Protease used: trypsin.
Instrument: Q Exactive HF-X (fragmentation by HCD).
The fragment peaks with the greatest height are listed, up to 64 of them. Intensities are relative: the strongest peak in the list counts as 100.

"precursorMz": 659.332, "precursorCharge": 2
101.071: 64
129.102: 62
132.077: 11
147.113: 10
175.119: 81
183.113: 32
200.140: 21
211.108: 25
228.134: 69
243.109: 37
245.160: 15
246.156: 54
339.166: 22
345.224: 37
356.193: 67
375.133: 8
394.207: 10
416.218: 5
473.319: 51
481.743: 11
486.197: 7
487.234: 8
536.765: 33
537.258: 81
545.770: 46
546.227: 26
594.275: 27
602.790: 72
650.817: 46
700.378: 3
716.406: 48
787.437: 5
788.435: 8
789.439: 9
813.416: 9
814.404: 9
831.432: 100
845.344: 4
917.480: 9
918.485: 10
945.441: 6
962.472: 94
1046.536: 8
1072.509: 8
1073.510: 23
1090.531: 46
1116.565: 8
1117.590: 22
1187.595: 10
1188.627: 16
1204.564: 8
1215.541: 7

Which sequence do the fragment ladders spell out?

The precursor m/z of 659.332 at charge 2+ translates to a neutral mass of 1316.649 Da.

y series, C-terminal residue first, counted from water plus a proton (19.018):
y1 175.119: +156.101 = R
y2 246.156: +71.037 = A
y3 345.224: +99.068 = V
y4 473.319: +128.095 = K
y6 716.406: +243.087 = a mass that would fit D + Q, or E + N, or G + W
y7 831.432: +115.026 = D
y8 962.472: +131.040 = M
y9 1090.531: +128.059 = Q
y10 1204.564: +114.033 = N
From the last y ion to the intact peptide (MH+): 113.09 = L/I

The b ions, taken from the N-terminus, build up from a proton (1.007):
b2 228.134: +227.127 = a mass that would fit A + R, or L/I + N, or Q + V
b3 356.193: +128.059 = Q
b4 487.234: +131.041 = M
b ion 845.344: +358.110 = unidentified residues
b ion 1072.509: +227.165 = a mass that would fit K + V
Gap between the last b ion and the whole peptide (MH+, less water): 227.14 = a mass that would fit A + R, or L/I + N, or Q + V

What the steps support is LNQMD<gap 243.087>KVAR; they leave the rest open. L stands for leucine or isoleucine, which have the same mass.

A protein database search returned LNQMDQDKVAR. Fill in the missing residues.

The gap of 243.087 is QD, calculated 243.086.
The peptide's calculated mass is 1316.651 Da.

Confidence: 99%
Annotated peaks:
101.071  immonium Q
175.119  y_1
200.140  a_2
211.108  b_2-NH3
228.134  b_2
243.109  internal NQ
246.156  y_2
339.166  b_3-NH3
345.224  y_3
356.193  b_3
375.133  internal QMD
416.218  y_7++
473.319  y_4
481.743  y_8++
487.234  b_4
537.258  y_9-NH3++
545.770  y_9++
594.275  y_10-NH3++
602.790  y_10++
650.817  precursor-NH3++
716.406  y_6
813.416  y_7-H2O
814.404  y_7-NH3
831.432  y_7
845.344  b_7
945.441  y_8-NH3
962.472  y_8
1072.509  b_9
1073.510  y_9-NH3
1090.531  y_9
1204.564  y_10